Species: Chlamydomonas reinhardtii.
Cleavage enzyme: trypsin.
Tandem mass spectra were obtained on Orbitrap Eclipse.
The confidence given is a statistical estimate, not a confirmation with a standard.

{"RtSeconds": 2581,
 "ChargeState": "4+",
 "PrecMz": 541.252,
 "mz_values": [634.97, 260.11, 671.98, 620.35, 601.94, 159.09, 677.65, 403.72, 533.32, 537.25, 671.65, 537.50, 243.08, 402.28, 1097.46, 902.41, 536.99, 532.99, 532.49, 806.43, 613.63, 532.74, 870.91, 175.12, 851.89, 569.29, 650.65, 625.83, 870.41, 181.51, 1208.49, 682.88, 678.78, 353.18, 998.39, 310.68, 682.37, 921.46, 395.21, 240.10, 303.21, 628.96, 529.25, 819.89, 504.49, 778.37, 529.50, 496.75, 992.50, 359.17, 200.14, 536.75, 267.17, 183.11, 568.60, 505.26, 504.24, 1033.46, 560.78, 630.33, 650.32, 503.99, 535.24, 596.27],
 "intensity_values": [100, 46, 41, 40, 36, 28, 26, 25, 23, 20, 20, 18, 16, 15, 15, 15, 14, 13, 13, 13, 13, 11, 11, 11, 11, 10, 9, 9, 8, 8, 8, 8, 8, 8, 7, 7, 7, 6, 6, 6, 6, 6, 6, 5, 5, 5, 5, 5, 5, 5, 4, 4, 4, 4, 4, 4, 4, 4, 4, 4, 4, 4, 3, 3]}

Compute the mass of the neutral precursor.
2160.979 Da; that is (m/z − 1.00728) times 4.

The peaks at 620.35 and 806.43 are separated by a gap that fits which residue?
The observed gap, 186.08, agrees with the residue mass of tryptophan (W), 186.08.

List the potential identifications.
MQVTM(ox)DRYEADWSMVKR [high, 99%]

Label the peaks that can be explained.
imm(W): 159.09
y1: 175.12
b2-NH3: 243.08
b2: 260.11
y4 2+: 267.17
y2: 303.21
y5 2+: 310.68
b3: 359.17
y6-NH3 2+: 395.21
y3: 402.28
y6 2+: 403.72
y8 2+: 496.75
y4: 533.32
precursor-H2O 4+: 536.75
precursor-NH3 4+: 536.99
precursor-NH3 4+ isotope: 537.25
precursor-NH3 4+ 2nd isotope: 537.50
y14 3+: 601.94
y5: 620.35
y15 3+: 634.97
y16 3+: 677.65
b11 2+: 678.78
y12 2+: 778.37
y6: 806.43
y13-CH4SO 2+: 819.89
y13 2+: 851.89
y14-CH4SO 2+: 870.41
y14-CH4SO 2+ isotope: 870.91
y14 2+: 902.41
y7: 921.46
y8: 992.50

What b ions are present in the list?
b2, b3 and b11.

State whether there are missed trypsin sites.
Uncut after R7 and K16; total 2.

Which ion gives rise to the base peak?
Ion: y15 3+. m/z: 634.97. Corresponds to the last 15 residues (VTMDRYEADWSMVKR), charge 3+.